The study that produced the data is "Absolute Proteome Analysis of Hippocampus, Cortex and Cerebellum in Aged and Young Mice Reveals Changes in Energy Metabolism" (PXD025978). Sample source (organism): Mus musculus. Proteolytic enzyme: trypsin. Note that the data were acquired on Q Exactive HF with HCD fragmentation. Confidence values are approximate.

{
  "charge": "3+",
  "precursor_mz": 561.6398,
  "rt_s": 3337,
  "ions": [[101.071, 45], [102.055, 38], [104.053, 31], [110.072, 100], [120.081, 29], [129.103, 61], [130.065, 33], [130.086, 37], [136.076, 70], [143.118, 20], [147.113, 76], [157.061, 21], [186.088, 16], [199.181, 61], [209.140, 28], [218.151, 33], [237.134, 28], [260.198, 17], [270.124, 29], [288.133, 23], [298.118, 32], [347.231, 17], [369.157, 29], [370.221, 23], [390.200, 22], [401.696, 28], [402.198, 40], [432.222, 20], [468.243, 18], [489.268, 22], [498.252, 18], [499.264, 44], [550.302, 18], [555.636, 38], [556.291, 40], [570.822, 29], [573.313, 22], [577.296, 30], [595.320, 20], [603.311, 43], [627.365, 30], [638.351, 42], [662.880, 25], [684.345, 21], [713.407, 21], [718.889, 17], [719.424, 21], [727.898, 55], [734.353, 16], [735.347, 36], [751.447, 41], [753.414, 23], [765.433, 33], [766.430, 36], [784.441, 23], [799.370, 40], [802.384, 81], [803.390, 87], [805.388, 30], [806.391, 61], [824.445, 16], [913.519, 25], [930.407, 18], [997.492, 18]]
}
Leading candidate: QETAINIGHSCRLLK
How sure: very strong, 99%
Modifications: none
Molecular formula: C71H123N23O22S
Theoretical neutral mass: 1681.8934 Da
Cleavages seen: 8 of 14
Protein match: Phospholipid-transporting ATPase IA (Atp8a1, P70704)
Residues: 689-703
Explained peaks:
a1: 101.071
immonium E: 102.055
immonium H: 110.072
y1-H2O: 129.103
y1-NH3: 130.086
y1: 147.113
y2: 260.198
precursor-H2O(3+): 555.636
y10(2+): 570.822
y11(2+): 627.365
y12(2+): 662.880
y13(2+): 713.407
y6: 719.424
y8: 913.519
Looks chimeric with: RNVEGQDMLYQSLK (3+, m/z 560.95): y3 347.231, b3 370.221, b4 499.264, y5 638.351, b6 684.345, b7 799.370